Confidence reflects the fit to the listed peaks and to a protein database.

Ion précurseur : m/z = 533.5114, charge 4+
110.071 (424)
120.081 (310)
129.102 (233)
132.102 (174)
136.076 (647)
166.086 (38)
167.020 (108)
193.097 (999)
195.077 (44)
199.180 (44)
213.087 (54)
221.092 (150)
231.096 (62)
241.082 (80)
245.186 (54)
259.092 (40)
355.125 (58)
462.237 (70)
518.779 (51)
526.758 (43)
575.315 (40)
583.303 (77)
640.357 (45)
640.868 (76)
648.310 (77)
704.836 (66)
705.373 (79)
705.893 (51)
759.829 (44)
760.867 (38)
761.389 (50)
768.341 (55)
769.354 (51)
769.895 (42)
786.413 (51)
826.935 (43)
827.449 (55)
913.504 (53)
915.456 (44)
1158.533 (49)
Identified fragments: 132.102 y1+, 245.186 y2+, 640.868 y10++, 826.935 y13++, 221.092 b2+, 193.097 a2+, 231.096 internal EE-CO, 241.082 internal EE-H2O, 259.092 internal EE, 110.071 immonium H, 120.081 immonium F, 136.076 immonium Y
Top hit: GYEENEEFLRTMHHLLL (0.90)
Mods: none
Formula: C95H143N25O29S
Precursor mass error: -1.8 ppm
Explained intensity: 64%
Taxon: Homo sapiens
Residues whose order the peaks leave open: G1-Y2, N5-E7, F8-L15

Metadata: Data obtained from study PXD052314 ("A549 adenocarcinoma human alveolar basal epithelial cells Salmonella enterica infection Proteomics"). Species listed for the study: Escherichia coli and Homo sapiens. Sample conditions: strain: A549; material: cells. Protease treatment was omitted before the peptides were measured. The instrument was Orbitrap Exploris 480, and the fragmentation method was HCD.